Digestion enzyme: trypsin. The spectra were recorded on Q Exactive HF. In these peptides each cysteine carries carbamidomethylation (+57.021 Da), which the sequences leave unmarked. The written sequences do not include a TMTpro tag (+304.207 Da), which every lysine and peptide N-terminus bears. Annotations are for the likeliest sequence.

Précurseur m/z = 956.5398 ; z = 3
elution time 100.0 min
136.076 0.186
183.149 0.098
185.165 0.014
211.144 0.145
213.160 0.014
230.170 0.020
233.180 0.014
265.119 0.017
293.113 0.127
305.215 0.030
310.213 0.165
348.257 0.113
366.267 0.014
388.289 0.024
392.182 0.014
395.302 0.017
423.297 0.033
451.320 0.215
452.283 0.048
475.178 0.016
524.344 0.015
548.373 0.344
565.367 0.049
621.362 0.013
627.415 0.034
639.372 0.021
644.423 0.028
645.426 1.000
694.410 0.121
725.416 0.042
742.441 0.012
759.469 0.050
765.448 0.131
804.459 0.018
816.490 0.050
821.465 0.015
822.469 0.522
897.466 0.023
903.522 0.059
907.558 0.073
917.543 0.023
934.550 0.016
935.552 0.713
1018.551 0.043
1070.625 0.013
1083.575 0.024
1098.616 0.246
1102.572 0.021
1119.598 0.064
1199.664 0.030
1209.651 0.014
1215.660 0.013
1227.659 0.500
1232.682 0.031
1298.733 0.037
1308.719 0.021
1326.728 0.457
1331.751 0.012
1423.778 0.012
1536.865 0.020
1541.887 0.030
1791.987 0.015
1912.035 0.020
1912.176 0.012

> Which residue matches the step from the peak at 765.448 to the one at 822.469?
The peaks are 57.021 apart, matching glycine (G) with residue mass 57.021.

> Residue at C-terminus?
Lysine (K)

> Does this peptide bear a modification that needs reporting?
No reportable modification.

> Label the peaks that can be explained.
y3: 645.426
b6: 935.552
b5: 822.469
b8: 1227.659
b9: 1326.728
y2: 548.373
b7: 1098.616
y1: 451.320
imm. Y: 136.076
VPI internal: 310.213
PI internal: 211.144
b4: 765.448
YE internal: 293.113
b3: 694.410
PI-CO internal: 183.149
a6: 907.558
y8: 1119.598
y6: 903.522
y4: 759.469
y5: 816.490
b2: 565.367
b1: 452.283
y7: 1018.551
a9: 1298.733
y3-H2O: 627.415
PIVI internal: 423.297
y9: 1232.682
y20-H2O++: 1199.664
cleaved tag: 305.215
y12: 1541.887
b6-H2O: 917.543
y8-NH3: 1102.572
PIVITD internal: 639.372
b9-H2O: 1308.719
b11: 1536.865
b5-H2O: 804.459
YE-CO internal: 265.119
PIVIT internal: 524.344
YEV internal: 392.182
IV internal: 213.160
b8-H2O: 1209.651
IV-CO internal: 185.165
y9-NH3: 1215.660
a7: 1070.625
b10: 1423.778
y10: 1331.751
y4-NH3: 742.441

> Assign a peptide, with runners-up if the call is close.
FLEAGIYEVPIVITDSGNPPK
Posterior probability: 99%

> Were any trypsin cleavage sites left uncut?
None present.

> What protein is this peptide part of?
Cadherin-2 (Cdh2, Q9Z1Y3), residues 670 to 690.